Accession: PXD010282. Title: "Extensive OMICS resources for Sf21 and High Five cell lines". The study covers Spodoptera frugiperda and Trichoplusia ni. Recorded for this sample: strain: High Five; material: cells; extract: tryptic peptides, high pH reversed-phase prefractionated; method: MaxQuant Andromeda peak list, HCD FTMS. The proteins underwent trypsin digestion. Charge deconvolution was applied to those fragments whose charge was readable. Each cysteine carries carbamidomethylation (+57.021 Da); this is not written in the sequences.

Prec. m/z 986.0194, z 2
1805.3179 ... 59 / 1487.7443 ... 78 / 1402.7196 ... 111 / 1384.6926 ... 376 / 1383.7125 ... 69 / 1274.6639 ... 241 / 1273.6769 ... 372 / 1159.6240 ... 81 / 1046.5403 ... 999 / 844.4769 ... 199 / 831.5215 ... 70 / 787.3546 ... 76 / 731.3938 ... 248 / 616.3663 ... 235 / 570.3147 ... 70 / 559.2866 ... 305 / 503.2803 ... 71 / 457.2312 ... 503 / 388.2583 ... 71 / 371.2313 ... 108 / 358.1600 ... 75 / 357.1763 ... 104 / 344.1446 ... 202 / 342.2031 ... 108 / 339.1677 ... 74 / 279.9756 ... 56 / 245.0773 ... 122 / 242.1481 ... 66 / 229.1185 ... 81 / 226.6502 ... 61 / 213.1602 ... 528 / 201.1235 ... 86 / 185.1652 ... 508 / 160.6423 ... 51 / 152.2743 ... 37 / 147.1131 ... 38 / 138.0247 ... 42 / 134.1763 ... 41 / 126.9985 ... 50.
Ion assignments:
* 147.11 = y1
* 185.17 = a2
* 201.12 = internal-IS
* 213.16 = b2
* 229.12 = internal-VE
* 242.15 = internal-IQ
* 245.08 = internal-ED
* 342.20 = b3
* 344.14 = internal-VED
* 357.18 = internal-DIQ
* 358.16 = internal-EDI
* 371.23 = y3-NH3
* 388.26 = y3
* 457.23 = b4
* 503.28 = y4
* 570.31 = b5
* 616.37 = y5
* 731.39 = y6
* 844.48 = y7
* 1046.54 = y9
* 1159.62 = y10
* 1273.68 = y11
* 1383.71 = y12-H2O
* 1384.69 = y12-NH3
Likeliest peptide: LVEDIQNISDIDLDQLK [0.99]
Modifications: none | Calculated monoisotopic mass: 1970.0208 Da | Mass error: +1.7 ppm | Explained intensity: 80% | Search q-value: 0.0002 | From protein: Decaprenyl-diphosphate synthase subunit 2-like (LOC113504721, A0A7E5WRK8)